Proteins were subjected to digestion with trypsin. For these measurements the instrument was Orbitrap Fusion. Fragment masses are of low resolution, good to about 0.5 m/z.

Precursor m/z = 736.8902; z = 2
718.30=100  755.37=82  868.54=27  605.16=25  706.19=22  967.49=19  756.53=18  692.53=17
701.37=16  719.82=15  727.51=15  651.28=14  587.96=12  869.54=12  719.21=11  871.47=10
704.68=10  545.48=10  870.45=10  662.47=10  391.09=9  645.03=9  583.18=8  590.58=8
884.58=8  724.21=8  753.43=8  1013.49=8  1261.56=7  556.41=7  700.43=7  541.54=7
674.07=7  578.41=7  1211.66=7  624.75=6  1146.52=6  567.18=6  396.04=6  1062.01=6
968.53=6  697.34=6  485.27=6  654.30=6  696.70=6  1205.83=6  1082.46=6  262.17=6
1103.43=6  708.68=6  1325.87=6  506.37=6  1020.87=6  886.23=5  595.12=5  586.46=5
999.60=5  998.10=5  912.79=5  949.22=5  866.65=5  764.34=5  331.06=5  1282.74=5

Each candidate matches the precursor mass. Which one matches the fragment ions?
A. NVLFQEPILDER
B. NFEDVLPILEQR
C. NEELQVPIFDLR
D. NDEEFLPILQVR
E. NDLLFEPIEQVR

Answer: B

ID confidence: 0.99
Peak annotations:
ion	m/z
b2	262.17
b3	391.09
b5	605.16
b6	718.30
b6 13C	719.21
y6	755.37
y6 13C	756.53
y7	868.54
y7 13C	869.54
y8	967.49
y8 13C	968.53
a9	1013.49
y9	1082.46
y10	1211.66